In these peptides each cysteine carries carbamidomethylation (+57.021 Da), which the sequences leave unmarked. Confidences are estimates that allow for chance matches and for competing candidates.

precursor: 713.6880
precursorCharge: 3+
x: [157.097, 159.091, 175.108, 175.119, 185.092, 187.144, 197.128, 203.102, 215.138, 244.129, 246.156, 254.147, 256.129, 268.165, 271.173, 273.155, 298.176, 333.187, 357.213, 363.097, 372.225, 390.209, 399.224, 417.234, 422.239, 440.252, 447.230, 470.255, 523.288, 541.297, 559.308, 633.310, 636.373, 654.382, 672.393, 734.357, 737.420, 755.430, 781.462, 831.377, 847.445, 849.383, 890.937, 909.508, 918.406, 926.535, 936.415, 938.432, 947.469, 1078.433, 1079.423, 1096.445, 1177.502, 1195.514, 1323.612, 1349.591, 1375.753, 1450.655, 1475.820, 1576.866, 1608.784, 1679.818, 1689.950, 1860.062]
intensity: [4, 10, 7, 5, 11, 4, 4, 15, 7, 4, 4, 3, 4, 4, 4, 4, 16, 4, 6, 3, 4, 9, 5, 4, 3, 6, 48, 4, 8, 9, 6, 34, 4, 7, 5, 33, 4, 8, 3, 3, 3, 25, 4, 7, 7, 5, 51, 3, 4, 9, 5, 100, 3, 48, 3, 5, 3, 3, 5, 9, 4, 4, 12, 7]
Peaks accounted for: {"175.119": "y1", "246.156": "y2", "333.187": "y3", "390.209": "y4", "447.230": "y5", "633.310": "y6", "734.357": "y7", "849.383": "y8", "936.415": "y9", "1096.445": "y10", "1195.514": "y11", "203.102": "b2", "417.234": "b4", "559.308": "b6", "672.393": "b7", "831.377": "y8-H2O", "918.406": "y9-H2O", "1078.433": "y10-H2O", "1079.423": "y10-NH3", "1177.502": "y11-H2O", "1349.591": "y12-NH3", "185.092": "b2-H2O", "298.176": "b3-H2O", "399.224": "b4-H2O", "470.255": "b5-H2O", "541.297": "b6-H2O", "654.382": "b7-H2O", "755.430": "b8-H2O", "926.535": "b9-H2O", "175.108": "a2", "187.144": "TL-CO internal", "197.128": "TL-H2O internal", "215.138": "TL internal", "244.129": "TAA internal", "273.155": "TK[Carbamyl] internal", "357.213": "LTAA internal", "363.097": "CSD internal", "372.225": "TK[Carbamyl]V internal", "159.091": "Imm-W"}
Proposed peptide: TTLTAALTK[Carbamyl]VCSDTWGGSAR - 90%
Formula: C89H147N27O32S; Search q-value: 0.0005; Organism: Pseudomonas aeruginosa

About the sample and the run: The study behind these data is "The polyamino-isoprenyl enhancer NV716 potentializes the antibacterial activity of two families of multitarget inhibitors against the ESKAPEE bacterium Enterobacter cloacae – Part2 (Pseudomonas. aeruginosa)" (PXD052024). organism=Pseudomonas aeruginosa BWHPSA046. Sample details: strain: PAO1; material: total cell lysate; extract: streptavidin enrichment of desthiobiotin-clicked proteins. Cleaved with trypsin. Data were collected on Q Exactive Plus. Where isotope peaks gave a fragment's charge, it was converted to its singly charged m/z.